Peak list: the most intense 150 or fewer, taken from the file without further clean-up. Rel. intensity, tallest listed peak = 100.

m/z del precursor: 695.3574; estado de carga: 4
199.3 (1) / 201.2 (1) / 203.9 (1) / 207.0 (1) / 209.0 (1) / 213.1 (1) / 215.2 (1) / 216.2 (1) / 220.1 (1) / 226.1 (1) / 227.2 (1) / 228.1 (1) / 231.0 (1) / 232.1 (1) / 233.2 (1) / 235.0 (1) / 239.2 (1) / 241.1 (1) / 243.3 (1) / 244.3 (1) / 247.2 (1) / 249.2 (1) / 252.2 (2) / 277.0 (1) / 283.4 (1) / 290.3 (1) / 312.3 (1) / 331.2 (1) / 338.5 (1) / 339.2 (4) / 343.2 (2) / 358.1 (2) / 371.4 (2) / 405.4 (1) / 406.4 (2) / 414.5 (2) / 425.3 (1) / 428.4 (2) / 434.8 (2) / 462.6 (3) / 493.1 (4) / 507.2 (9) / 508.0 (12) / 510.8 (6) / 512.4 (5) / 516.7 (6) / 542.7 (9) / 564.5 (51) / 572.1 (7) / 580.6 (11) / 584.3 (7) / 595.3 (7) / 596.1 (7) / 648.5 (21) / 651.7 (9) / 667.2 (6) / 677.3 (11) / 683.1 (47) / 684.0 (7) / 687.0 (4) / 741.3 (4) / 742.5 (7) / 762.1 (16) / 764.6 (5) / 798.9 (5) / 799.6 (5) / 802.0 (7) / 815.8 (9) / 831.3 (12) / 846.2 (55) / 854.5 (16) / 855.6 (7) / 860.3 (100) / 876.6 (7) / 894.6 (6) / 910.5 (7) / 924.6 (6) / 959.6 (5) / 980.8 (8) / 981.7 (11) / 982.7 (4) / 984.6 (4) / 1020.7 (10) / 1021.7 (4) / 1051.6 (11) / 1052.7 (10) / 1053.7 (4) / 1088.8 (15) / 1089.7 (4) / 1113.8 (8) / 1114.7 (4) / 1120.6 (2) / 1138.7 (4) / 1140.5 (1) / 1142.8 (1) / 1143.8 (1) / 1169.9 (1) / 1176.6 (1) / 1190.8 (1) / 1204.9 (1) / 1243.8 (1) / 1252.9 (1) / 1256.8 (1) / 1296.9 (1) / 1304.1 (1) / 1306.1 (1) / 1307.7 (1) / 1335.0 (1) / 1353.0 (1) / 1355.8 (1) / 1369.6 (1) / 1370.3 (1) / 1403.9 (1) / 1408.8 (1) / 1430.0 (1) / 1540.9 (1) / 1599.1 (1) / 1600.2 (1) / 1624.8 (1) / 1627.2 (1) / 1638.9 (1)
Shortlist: {"SLSSDDKIIEPANINC[Carbamidomethyl]PGQIVVSGHK": 0.99}
Theoretical neutral mass: 2777.4018 Da
Precursor mass error: -0.5 ppm
Explained intensity: 54%
Measured neutral mass: 2777.400 Da
Order not shown by the fragments: S1-L2, S4-K7, P11-A12, N13-I14, C16-P17, G18-Q19, I20-V22, S23-K26
Labelled peaks: 428.4 [y4], 564.5 [y16 3+], 648.5 [y12 2+], 683.1 [y19 3+], 742.5 [b14 2+], 762.1 [y14 2+], 799.6 [b15 2+], 831.3 [y23 3+], 846.2 [y16 2+], 860.3 [y24 3+], 910.5 [y17 2+], 924.6 [y9], 959.6 [b9], 1020.7 [b19 2+], 1088.8 [b10], 1089.7 [b10 isotope]

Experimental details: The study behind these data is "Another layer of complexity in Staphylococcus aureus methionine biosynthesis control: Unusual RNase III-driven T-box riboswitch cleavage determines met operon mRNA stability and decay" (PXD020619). Organism: Staphylococcus aureus subsp. aureus str. Newman. Recorded for this sample: strain: Newman; material: cells; medium: chemically defined medium without methionine; treatment: methionine addition after methionine deprivation; dose: 10 mM methionine. Enzyme: trypsin. Fragment m/z values are accurate only to about 0.5.